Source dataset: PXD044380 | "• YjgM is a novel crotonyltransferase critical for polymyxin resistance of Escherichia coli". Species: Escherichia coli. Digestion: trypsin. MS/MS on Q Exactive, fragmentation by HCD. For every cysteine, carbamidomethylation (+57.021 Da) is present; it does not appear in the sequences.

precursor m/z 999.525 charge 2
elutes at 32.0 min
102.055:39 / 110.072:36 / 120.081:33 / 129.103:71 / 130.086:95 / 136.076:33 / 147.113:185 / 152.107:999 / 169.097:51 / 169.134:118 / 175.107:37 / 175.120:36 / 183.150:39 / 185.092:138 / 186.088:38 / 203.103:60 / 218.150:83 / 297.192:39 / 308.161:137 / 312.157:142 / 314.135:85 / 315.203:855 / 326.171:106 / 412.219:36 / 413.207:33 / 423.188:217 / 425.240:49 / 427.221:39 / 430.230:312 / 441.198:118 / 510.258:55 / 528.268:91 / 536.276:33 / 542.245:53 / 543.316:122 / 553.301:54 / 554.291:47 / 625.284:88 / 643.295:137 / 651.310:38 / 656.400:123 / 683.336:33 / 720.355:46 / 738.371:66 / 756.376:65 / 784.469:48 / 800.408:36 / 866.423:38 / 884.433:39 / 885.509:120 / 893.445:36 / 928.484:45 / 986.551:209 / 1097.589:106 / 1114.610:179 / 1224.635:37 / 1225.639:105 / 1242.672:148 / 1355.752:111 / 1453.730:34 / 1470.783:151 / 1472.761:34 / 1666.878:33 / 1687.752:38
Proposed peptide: TTEK[Crotonyl]DLQQTTQLLDPAK
Certainty: fairly high, 90%
Close rivals: -
Modified residues: crotonylation on K4
Elemental formula: C86H144N22O32
Intensity explained: 73%
Backbone bonds with an ion: 14 of 16
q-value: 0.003
Protein match: Maltose operon periplasmic protein (malM, P03841)
Observed mass: 1997.035 Da
Termini: one end was not made by the enzyme
Residues whose order the peaks leave open: T10-Q11
Interpreted peaks:
315.203 y3
430.230 y4
423.188 internal-EK[Crotonyl]D-H2O
986.551 y9
147.113 y1
1114.610 y10
1470.783 y13
1242.672 y11
312.157 internal-K[Crotonyl]D
185.092 b2-H2O
308.161 internal-EK[Crotonyl]-H2O
643.295 b5
656.400 y6
543.316 y5
885.509 y8
441.198 internal-EK[Crotonyl]D
1355.752 y12
1097.589 y10-NH3
326.171 internal-EK[Crotonyl]
1225.639 y11-NH3
130.086 y1-NH3
528.268 b4
625.284 b5-H2O
314.135 b3-H2O
218.150 y2
129.103 y1-H2O
738.371 b6-H2O
756.376 b6
203.103 b2
510.258 b4-H2O
553.301 internal-K[Crotonyl]DLQ
542.245 internal-TEK[Crotonyl]D
169.097 internal-PA
425.240 internal-K[Crotonyl]DL
297.192 y3-H2O
427.221 internal-TEK[Crotonyl]
884.433 b7
102.055 immonium E
866.423 b7-H2O
175.107 a2
412.219 y4-H2O
413.207 y4-NH3
1666.878 y14